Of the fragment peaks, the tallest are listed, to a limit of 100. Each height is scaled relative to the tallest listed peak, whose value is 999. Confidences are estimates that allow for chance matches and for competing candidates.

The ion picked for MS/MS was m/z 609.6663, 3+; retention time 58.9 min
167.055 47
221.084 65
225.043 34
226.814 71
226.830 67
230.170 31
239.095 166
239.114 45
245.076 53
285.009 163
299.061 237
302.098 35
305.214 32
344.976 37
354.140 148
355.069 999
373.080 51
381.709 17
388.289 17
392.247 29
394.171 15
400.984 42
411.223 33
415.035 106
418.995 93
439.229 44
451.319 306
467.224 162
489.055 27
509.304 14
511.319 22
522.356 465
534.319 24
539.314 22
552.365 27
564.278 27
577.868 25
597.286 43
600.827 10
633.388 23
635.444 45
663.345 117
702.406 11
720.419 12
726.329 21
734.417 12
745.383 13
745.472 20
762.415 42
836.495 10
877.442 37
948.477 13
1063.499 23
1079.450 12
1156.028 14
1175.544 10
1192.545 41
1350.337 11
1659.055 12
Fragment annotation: 239.114 -> b2; 302.098 -> DAD internal; 305.214 -> tag ion; 354.140 -> b3; 381.709 -> b7(2+); 411.223 -> PVVD internal; 439.229 -> a4; 451.319 -> y1; 467.224 -> b4; 522.356 -> y2; 564.278 -> b5; 597.286 -> PVVDAD internal; 635.444 -> y3; 663.345 -> b6; 734.417 -> a7; 762.415 -> b7; 877.442 -> b8; 948.477 -> b9; 1063.499 -> b10; 1192.545 -> b11
Top candidate: THDIPVVDADEIAK[+304.2071]
P(correct): 99%
PTMs: a TMTpro tag on K14
Formula: C74[13C]7H132N18[15N]2O27
Theoretical neutral mass: 1825.9746 Da
Mass error: +1.3 ppm
Bonds covered: 12 of 13
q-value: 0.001
Measured neutral mass: 1825.977 Da
Order not fixed by the main ion series: T1-H2

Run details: Digestion of the proteins employed trypsin. Spectrometer: Orbitrap Fusion Lumos.